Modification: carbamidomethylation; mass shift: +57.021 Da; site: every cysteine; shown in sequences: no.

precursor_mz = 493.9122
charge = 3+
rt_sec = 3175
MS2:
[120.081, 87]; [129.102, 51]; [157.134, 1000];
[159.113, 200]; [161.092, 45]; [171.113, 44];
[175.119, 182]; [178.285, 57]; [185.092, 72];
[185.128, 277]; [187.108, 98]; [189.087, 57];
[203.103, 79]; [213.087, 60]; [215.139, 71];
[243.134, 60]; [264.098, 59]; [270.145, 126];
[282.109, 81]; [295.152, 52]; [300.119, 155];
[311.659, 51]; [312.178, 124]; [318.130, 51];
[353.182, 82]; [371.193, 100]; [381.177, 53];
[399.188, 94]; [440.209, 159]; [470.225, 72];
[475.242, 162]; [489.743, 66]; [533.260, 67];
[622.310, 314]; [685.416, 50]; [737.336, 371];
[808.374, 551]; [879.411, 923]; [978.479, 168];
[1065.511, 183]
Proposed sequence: ALETSVAADFYHR
How sure: 99%
Modified residues: none
Elemental formula: C66H98N18O21
Monoisotopic mass: 1478.7154 Da
Mass error: -0.4 ppm
Explained intensity: 84%
Cleavages seen: 10 of 12
Source protein: Phosphatidylinositol 4,5-bisphosphate 3-kinase catalytic subunit gamma isoform (PIK3CG, P48736)
Location: 78-90
Organism: Homo sapiens
Observed mass: 1478.715 Da
Labelled peaks: 120.081 -> Imm-F, 157.134 -> a2, 159.113 -> internal SV-28, 161.092 -> internal TS-28, 171.113 -> internal VA, 175.119 -> y1, 185.128 -> b2, 187.108 -> internal SV, 189.087 -> internal TS, 215.139 -> internal LE-28, 243.134 -> internal LE, 295.152 -> y2-17, 300.119 -> internal ETS-18, 311.659 -> y4^2, 312.178 -> y2, 318.130 -> internal ETS, 440.209 -> y7^2, 475.242 -> y3, 489.743 -> y8^2, 533.260 -> y9^2, 622.310 -> y4, 737.336 -> y5, 808.374 -> y6, 879.411 -> y7, 978.479 -> y8, 1065.511 -> y9

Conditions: This one is from Homo sapiens. Recombinant Rab5a(Q79L, S84BrCO6K)-GTP incubated with VPS34 or complex II; crosslinked product excised from SDS-PAGE gel (~126 kDa), in-gel digested; LC-MS/MS on Orbitrap Fusion Lumos for crosslink identification. Conditions of this sample: material: SDS-PAGE gel band of crosslinked product (~126 kDa); treatment: crosslinking with Rab5a(Q79L)-GTP carrying BrCO6K at position 84; crosslinking partner: VPS34 alone. Digestion protease: trypsin. Note that the instrument was Orbitrap Fusion Lumos.